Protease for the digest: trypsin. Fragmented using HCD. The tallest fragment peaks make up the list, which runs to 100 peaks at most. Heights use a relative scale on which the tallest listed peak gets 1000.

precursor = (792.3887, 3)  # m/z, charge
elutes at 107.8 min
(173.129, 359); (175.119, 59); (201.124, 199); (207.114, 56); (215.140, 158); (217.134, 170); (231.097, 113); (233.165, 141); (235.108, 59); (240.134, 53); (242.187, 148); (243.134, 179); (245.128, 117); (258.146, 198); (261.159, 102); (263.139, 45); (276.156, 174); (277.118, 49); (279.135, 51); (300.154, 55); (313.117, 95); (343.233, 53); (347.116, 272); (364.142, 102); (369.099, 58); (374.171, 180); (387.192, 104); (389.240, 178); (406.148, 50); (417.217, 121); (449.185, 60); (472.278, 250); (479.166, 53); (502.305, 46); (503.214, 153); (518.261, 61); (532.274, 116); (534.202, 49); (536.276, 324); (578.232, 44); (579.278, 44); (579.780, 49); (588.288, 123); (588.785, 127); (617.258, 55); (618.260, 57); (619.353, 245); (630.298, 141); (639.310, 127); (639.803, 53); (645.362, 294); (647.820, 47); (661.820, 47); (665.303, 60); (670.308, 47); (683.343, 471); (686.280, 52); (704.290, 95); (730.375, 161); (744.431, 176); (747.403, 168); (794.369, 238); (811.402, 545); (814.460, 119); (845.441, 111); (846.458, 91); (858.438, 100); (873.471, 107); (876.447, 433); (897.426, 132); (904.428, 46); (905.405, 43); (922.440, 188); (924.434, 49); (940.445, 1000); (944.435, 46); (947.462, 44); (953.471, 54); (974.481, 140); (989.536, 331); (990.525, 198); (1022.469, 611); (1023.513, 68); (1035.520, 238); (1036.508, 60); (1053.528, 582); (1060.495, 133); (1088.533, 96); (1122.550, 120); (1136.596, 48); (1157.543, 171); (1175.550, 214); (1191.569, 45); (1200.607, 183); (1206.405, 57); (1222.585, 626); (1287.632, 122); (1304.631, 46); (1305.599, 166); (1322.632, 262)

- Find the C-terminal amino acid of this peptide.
  It is lysine (K).

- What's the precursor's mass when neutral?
  M = (m/z − 1.00728) × 3 = 2374.144 Da.

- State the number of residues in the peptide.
  Residues: 19.

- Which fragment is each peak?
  {"276.156": "y2", "389.240": "y3", "536.276": "y4", "683.343": "y5", "811.402": "y6", "940.445": "y7", "1053.528": "y8", "1200.607": "y9", "1287.632": "y10", "242.187": "b2", "343.233": "b3", "472.278": "b4", "845.441": "b7", "974.481": "b8", "1088.533": "b9", "1175.550": "b10", "588.288": "b10^2", "1322.632": "b11", "661.820": "b11^2", "258.146": "y2-H2O", "518.261": "y4-H2O", "747.403": "y6-CH4SO", "794.369": "y6-NH3", "876.447": "y7-CH4SO", "922.440": "y7-H2O", "989.536": "y8-CH4SO", "1035.520": "y8-H2O", "1036.508": "y8-NH3", "1136.596": "y9-CH4SO", "1157.543": "b10-H2O", "579.278": "b10-H2O^2", "1304.631": "b11-H2O", "1305.599": "b11-NH3", "207.114": "internal SF-CO", "215.140": "internal LE-CO", "217.134": "internal PF-CO", "231.097": "internal TE", "233.165": "internal FL-CO", "235.108": "internal SF", "243.134": "internal LE", "245.128": "internal PF", "261.159": "internal FL", "277.118": "internal FE", "374.171": "internal EPF", "503.214": "internal EPFE", "617.258": "internal PFEEN", "704.290": "internal PFEENS", "579.780": "b10-H2O^2+i", "588.785": "b10^2+i"}

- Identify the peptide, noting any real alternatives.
    LKTEPFEENSFLEQFM[Oxidation]IEK - 0.99

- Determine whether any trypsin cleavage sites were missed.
  1, C-terminal to K2.

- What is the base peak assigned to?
  m/z 940.445 is identified as y7, representing the last 7 residues (EQFMIEK), charge 1+.

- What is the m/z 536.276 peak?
  Identity of m/z 536.276: y4 - the last 4 residues (MIEK), charge 1+.